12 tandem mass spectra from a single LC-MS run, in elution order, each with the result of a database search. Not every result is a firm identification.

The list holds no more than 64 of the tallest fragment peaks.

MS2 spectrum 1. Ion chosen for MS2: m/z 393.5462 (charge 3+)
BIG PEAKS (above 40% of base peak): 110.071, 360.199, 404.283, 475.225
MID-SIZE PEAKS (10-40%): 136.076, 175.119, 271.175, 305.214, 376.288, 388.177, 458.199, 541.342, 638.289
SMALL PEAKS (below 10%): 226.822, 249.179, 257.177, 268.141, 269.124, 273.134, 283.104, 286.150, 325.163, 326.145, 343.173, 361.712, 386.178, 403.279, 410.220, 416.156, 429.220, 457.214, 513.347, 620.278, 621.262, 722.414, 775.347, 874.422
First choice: [TMTpro]-VHYN[Deamidated]GQR (prob. 0.99)
Formula: C45[13C]7H80N14[15N]2O15 | Calculated monoisotopic mass: 1177.6165 Da | Error: +0.3 ppm
Fragment matches: 110.071 H immonium; 136.076 Y immonium; 175.119 y1; 271.175 b2²⁺; 286.150 y2-NH3; 305.214 cleaved tag; 343.173 y3-NH3; 360.199 y3; 376.288 a1; 388.177 y6²⁺; 404.283 b1; 410.220 b4²⁺; 416.156 int(HYN[Deamidated]); 457.214 y4-H2O; 458.199 y4-NH3; 475.225 y4; 513.347 a2; 541.342 b2; 621.262 y5-NH3; 638.289 y5; 775.347 y6

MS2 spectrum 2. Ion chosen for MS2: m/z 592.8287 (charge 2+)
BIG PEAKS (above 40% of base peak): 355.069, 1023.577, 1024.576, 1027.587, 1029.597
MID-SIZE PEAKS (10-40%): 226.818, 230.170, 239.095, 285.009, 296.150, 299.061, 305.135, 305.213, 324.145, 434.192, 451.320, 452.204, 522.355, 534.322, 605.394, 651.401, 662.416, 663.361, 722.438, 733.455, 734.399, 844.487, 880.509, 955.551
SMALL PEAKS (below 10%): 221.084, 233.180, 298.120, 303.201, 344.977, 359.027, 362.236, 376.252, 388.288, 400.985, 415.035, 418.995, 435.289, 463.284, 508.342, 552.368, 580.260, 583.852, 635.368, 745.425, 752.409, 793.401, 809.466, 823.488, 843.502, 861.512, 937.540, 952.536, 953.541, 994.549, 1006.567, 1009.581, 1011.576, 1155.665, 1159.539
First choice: HWQAGPGK[TMTpro] (prob. 0.99)
Formula: C48[13C]7H82N14[15N]2O13 | Calculated monoisotopic mass: 1183.6423 Da | Error: +0.5 ppm
Fragment matches: 296.150 a2; 305.213 cleaved tag; 324.145 b2; 434.192 b3-H2O; 451.320 y1; 452.204 b3; 508.342 y2; 580.260 b5; 605.394 y3; 662.416 y4; 733.455 y5; 844.487 y6-NH3; 861.512 y6

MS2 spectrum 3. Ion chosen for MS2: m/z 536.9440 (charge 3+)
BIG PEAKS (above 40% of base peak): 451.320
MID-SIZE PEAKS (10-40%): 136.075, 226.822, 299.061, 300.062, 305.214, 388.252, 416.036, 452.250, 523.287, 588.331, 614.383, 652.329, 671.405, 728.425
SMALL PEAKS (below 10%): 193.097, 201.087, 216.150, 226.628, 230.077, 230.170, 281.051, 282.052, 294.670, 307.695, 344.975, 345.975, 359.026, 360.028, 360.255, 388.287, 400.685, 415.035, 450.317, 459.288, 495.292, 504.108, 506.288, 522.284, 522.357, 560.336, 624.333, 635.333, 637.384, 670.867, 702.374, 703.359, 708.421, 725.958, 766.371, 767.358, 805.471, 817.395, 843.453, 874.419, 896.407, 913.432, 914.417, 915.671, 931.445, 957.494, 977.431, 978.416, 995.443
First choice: [TMTpro]-M[Oxidation]AENN[Deamidated]GGYK[TMTpro] (prob. 0.99)
Formula: C56[13C]14H111N13[15N]4O23S | Calculated monoisotopic mass: 1607.8111 Da | Error: -0.5 ppm
Fragment matches: 136.075 Y immonium; 201.087 int(AE); 230.077 int(NN[Deamidated]); 305.214 cleaved tag; 307.695 y2²⁺; 451.320 y1; 452.250 b1; 459.288 b2-CH4SO; 495.292 a2; 523.287 b2; 588.331 b3-CH4SO; 614.383 y2; 624.333 a3; 652.329 b3; 671.405 y3; 702.374 b4-CH4SO; 728.425 y4; 766.371 b4; 817.395 b5-CH4SO; 843.453 y5; 874.419 b6-CH4SO; 931.445 b7-CH4SO; 957.494 y6; 977.431 b7-H2O; 978.416 b7-NH3; 995.443 b7

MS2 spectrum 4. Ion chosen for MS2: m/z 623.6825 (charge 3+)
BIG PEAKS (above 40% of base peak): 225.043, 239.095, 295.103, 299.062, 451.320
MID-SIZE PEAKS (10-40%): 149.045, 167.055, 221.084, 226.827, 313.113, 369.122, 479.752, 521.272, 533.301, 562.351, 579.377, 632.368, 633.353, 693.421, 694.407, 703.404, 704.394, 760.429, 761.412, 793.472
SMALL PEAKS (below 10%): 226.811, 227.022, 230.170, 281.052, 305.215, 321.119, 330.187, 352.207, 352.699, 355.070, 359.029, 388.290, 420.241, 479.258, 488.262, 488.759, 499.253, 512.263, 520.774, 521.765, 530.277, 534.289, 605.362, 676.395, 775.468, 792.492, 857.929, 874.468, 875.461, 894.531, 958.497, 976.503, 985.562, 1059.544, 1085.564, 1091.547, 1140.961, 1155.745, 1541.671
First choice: [TMTpro]-N[Deamidated]GGVAGNTTVNQK[TMTpro] (prob. 0.95)
Formula: C66[13C]14H135N19[15N]4O27 | Calculated monoisotopic mass: 1868.0249 Da | Error: +0.4 ppm
Fragment matches: 305.215 cleaved tag; 420.241 b1; 451.320 y1; 534.289 b3; 562.351 y2-NH3; 579.377 y2; 605.362 a4; 633.353 b4; 676.395 y3-NH3; 693.421 y3; 704.394 b5; 761.412 b6; 775.468 y4-NH3; 792.492 y4; 875.461 b7; 958.497 b8-H2O; 976.503 b8; 1059.544 b9-H2O

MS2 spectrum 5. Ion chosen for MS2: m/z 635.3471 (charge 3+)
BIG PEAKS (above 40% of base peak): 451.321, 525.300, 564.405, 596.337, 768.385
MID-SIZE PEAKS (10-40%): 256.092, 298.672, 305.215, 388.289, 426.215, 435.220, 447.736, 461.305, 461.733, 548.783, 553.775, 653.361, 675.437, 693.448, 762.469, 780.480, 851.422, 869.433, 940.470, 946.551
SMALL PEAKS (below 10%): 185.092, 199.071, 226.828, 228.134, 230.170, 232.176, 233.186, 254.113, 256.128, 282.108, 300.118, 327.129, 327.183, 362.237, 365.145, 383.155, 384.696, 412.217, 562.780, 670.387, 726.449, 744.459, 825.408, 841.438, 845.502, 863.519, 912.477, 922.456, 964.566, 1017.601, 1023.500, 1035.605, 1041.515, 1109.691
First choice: [TMTpro]-GYAGDTATT[Dehydrated]SEIK[TMTpro] (prob. 0.65); alternatively [TMTpro]-GYAGDTATTS[Dehydrated]EIK[TMTpro] (prob. 0.20)
Fragment matches, assuming the first: 185.092 int(TT[Dehydrated]); 256.128 int(ATT[Dehydrated]); 282.108 int(T[Dehydrated]SE-H2O); 300.118 int(T[Dehydrated]SE); 305.215 cleaved tag; 362.237 b1; 451.321 y1; 525.300 b2; 564.405 y2; 596.337 b3; 653.361 b4; 675.437 y3-H2O; 693.448 y3; 762.469 y4-H2O; 768.385 b5; 780.480 y4; 841.438 a6; 845.502 y5-H2O; 851.422 b6-H2O; 863.519 y5; 869.433 b6; 912.477 a7; 922.456 b7-H2O; 940.470 b7; 946.551 y6-H2O; 964.566 y6; 1017.601 y7-H2O; 1023.500 b8-H2O; 1035.605 y7; 1041.515 b8

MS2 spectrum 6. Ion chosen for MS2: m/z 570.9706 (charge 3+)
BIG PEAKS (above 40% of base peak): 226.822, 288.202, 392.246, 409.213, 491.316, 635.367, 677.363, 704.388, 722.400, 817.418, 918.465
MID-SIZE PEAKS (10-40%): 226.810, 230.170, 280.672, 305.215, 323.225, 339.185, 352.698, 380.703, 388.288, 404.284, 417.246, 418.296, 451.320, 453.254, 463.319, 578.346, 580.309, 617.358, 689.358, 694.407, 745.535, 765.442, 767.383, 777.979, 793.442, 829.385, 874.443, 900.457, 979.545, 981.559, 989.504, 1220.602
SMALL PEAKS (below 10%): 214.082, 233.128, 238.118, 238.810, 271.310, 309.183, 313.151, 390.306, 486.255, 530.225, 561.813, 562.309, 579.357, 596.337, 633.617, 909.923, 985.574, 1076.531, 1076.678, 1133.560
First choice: [TMTpro]-SVSGSATGT[Dehydrated]PYELR (prob. 0.90)
Formula: C68[13C]7H120N18[15N]2O25 | Calculated monoisotopic mass: 1709.8909 Da | Error: -0.5 ppm
Fragment matches: 238.118 int(GT[Dehydrated]P); 288.202 y2; 305.215 cleaved tag; 313.151 int(ATGT[Dehydrated]); 339.185 y5²⁺; 380.703 y6²⁺; 392.246 b1; 409.213 y7²⁺; 417.246 y3; 463.319 a2; 486.255 y9-H2O²⁺; 491.316 b2; 578.346 b3; 580.309 y4; 617.358 b4-H2O; 635.367 b4; 677.363 y5; 694.407 a5; 704.388 b5-H2O; 722.400 b5; 765.442 a6; 793.442 b6; 817.418 y7; 900.457 y8-H2O; 918.465 y8; 989.504 y9; 1076.531 y10; 1133.560 y11; 1220.602 y12

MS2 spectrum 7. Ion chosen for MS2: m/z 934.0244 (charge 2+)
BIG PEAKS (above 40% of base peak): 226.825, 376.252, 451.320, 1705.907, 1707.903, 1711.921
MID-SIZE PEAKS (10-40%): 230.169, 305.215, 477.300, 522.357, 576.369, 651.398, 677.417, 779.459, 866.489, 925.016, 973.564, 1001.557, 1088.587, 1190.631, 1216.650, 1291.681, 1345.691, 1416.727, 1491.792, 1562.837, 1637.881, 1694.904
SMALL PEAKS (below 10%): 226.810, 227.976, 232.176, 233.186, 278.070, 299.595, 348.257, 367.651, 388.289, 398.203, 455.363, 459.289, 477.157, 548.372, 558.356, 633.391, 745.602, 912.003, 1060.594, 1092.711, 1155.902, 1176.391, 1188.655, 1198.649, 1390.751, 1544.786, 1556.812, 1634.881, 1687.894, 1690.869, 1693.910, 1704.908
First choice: [TMTpro]-ATVTGD[Dehydrated]GLSQEAK[TMTpro] (prob. 0.85)
Formula: C68[13C]14H137N17[15N]4O27 | Calculated monoisotopic mass: 1866.0344 Da | Error: -0.1 ppm
Fragment matches: 305.215 cleaved tag; 348.257 a1; 376.252 b1; 451.320 y1; 459.289 b2-H2O; 477.300 b2; 522.357 y2; 548.372 a3; 558.356 b3-H2O; 576.369 b3; 633.391 y3-H2O; 651.398 y3; 677.417 b4; 779.459 y4; 866.489 y5; 925.016 parent-H2O²⁺; 973.564 a8; 1001.557 b8; 1060.594 a9; 1088.587 b9; 1188.655 a10; 1190.631 y9; 1198.649 b10-H2O; 1216.650 b10; 1291.681 y10; 1345.691 b11; 1390.751 y11; 1416.727 b12; 1491.792 y12

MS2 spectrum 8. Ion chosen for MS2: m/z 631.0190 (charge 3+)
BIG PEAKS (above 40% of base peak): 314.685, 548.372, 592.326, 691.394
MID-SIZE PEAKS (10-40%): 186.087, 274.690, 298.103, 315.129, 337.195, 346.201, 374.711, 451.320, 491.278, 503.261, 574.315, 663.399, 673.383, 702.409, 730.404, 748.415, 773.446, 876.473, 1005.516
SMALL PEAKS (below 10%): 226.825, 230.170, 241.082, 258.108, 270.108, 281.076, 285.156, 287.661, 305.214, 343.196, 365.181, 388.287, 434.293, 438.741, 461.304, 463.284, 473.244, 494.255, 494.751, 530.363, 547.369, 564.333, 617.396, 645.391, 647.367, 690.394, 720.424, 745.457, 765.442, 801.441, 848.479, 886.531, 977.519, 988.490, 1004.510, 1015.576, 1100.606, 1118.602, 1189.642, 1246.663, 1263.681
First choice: [TMTpro]-GETVGQELAGN[Ammonia-loss]PK[TMTpro] (prob. 0.90)
Formula: C70[13C]14H137N17[15N]4O27 | Calculated monoisotopic mass: 1890.0344 Da | Error: +0.4 ppm
Fragment matches: 186.087 int(GQ); 258.108 int(QE); 274.690 y2²⁺; 285.156 int(VGQ); 305.214 cleaved tag; 314.685 y3-NH3²⁺; 315.129 int(GQE); 343.196 y4-NH3²⁺; 434.293 y1-NH3; 451.320 y1; 463.284 a2; 491.278 b2; 530.363 y2-H2O; 548.372 y2; 564.333 a3; 574.315 b3-H2O; 592.326 b3; 645.391 y3; 663.399 a4; 673.383 b4-H2O; 691.394 b4; 702.409 y4; 720.424 a5; 730.404 b5-H2O; 748.415 b5; 773.446 y5; 848.479 a6; 876.473 b6; 886.531 y6; 977.519 a7; 988.490 b7-NH3; 1005.516 b7; 1015.576 y7; 1118.602 b8; 1189.642 b9; 1246.663 b10

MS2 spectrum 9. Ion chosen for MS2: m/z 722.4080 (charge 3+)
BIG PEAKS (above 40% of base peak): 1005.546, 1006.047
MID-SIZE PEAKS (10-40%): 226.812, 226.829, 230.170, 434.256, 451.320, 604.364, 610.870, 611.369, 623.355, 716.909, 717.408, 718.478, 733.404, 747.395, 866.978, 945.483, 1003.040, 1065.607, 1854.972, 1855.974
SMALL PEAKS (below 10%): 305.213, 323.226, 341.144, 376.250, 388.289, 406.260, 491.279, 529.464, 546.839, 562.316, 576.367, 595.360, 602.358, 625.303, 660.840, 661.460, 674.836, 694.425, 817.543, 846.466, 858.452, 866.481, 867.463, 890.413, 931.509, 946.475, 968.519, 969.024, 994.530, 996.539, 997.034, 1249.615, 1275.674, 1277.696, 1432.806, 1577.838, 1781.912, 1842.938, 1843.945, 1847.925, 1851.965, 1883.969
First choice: no reliable match

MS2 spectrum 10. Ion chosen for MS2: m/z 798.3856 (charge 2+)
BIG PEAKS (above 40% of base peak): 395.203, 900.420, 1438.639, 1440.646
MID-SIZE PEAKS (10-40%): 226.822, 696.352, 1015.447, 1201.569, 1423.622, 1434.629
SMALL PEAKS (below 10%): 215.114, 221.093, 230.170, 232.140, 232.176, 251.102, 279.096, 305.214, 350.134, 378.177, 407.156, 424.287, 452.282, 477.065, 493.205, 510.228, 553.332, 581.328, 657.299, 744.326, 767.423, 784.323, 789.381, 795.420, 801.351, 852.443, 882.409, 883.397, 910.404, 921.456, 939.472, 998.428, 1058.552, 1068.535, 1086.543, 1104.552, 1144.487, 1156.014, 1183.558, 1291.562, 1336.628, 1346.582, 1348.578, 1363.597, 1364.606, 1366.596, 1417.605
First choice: [TMTpro]-FQ[Deamidated]DVGSFDYGR (prob. 0.99)
Formula: C66[13C]7H103N15[15N]2O23 | Calculated monoisotopic mass: 1594.7588 Da | Error: -1.4 ppm
Fragment matches: 215.114 y2-NH3; 221.093 int(YG); 232.140 y2; 251.102 int(DY-CO); 279.096 int(DY); 305.214 cleaved tag; 350.134 int(SFD); 378.177 y3-NH3; 395.203 y3; 407.156 int(GSFD); 424.287 a1; 452.282 b1; 493.205 y4-NH3; 510.228 y4; 553.332 a2; 581.328 b2; 657.299 y5; 696.352 b3; 744.326 y6; 767.423 a4; 784.323 y7-NH3; 789.381 parent-H2O²⁺; 795.420 b4; 801.351 y7; 852.443 b5; 882.409 y8-H2O; 883.397 y8-NH3; 900.420 y8; 921.456 b6-H2O; 939.472 b6; 998.428 y9-NH3; 1015.447 y9; 1058.552 a7; 1068.535 b7-H2O; 1086.543 b7; 1144.487 y10; 1183.558 b8-H2O; 1201.569 b8

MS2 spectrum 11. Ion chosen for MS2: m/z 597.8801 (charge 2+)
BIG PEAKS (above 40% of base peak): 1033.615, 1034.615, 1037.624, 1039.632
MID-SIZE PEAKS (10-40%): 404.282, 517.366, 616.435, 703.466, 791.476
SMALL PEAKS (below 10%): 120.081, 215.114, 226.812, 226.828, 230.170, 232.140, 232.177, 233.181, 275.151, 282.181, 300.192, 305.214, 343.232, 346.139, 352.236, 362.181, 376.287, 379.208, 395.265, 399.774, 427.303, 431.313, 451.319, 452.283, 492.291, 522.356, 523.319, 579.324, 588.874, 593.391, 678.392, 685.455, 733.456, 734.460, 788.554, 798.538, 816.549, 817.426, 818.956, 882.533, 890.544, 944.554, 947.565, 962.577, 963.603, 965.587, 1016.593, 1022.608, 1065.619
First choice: [TMTpro]-VLVSIFGR (prob. 0.99)
Formula: C50[13C]7H96N12[15N]2O13 | Calculated monoisotopic mass: 1193.7457 Da | Error: -0.0 ppm | Source protein: Transcription termination/antitermination protein NusG (nusG, Q6MJ02)
Fragment matches: 120.081 F immonium; 215.114 y2-NH3; 232.140 y2; 282.181 int(LVS-H2O); 300.192 int(LVS); 305.214 cleaved tag; 362.181 y3-NH3; 376.287 a1; 379.208 y3; 404.282 b1; 492.291 y4; 517.366 b2; 579.324 y5; 588.874 parent-H2O²⁺; 616.435 b3; 678.392 y6; 685.455 b4-H2O; 703.466 b4; 788.554 a5; 791.476 y7; 798.538 b5-H2O; 816.549 b5

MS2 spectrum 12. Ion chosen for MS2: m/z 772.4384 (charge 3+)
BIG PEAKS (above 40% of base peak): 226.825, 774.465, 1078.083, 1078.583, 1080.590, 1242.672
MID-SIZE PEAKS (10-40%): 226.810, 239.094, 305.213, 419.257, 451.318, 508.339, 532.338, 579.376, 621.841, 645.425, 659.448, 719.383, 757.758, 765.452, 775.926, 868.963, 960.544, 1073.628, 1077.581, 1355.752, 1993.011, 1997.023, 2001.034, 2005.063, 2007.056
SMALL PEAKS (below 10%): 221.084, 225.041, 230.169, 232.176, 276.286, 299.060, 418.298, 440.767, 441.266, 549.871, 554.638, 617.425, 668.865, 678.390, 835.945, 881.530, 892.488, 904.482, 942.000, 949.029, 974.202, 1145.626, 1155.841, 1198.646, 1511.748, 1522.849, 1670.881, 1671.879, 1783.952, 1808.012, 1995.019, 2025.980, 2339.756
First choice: unassigned

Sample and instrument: Protease used: trypsin. Measured on Orbitrap Fusion Lumos.